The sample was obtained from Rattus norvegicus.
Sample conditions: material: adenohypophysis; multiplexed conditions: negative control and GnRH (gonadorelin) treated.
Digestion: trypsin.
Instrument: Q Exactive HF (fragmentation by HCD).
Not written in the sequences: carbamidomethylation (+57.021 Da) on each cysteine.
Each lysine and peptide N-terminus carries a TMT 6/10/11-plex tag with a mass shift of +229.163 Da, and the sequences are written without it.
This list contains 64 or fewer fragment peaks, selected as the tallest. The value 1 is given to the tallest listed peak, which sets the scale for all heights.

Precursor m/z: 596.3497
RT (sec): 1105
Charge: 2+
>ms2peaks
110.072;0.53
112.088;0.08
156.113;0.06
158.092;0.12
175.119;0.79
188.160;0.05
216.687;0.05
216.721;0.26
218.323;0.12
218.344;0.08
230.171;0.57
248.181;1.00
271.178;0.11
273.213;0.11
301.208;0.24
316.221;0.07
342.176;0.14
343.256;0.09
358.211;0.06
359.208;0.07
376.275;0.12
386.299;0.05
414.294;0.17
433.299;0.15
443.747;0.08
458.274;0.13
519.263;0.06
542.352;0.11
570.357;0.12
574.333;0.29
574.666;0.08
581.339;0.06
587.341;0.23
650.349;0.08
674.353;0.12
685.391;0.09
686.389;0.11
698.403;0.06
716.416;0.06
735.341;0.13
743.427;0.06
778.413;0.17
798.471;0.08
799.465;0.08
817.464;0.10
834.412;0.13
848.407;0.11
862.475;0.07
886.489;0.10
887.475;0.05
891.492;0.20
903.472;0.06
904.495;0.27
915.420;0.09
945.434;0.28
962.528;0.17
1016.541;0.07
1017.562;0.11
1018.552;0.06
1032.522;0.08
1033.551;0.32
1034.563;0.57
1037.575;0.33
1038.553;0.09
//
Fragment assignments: 175.119: y1 +R, 650.349: y6, 778.413: y7 +Q, 891.492: y8 +I, 301.208: b1 +A, 414.294: b2 +I, 542.352: b3 +Q, 716.416: b5 +SS, 817.464: b6 +T, 904.495: b7 +S, 158.092: y1-NH3, 271.178: y2-NH3, 358.211: y3-NH3, 458.274: y4-H2O, 698.403: b5-H2O, 886.489: b7-H2O, 887.475: b7-NH3, 273.213: a1, 386.299: a2, 587.341: p-H2O²⁺, 112.088: immonium R-NH3, 230.171: intact tag
Candidate sequences: {"AIQSSTSIR": 0.99}
Modifications: only the fixed ones; Elemental formula: C47[13C]4H91N14[15N]O17; Explained intensity: 37%; Bond coverage: 7 of 8; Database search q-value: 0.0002; Source protein: Cullin-4A (Cul4a, B2RYJ3); Protein positions: 72-80; Protein's organism: Rattus norvegicus; Order not shown by the fragments: none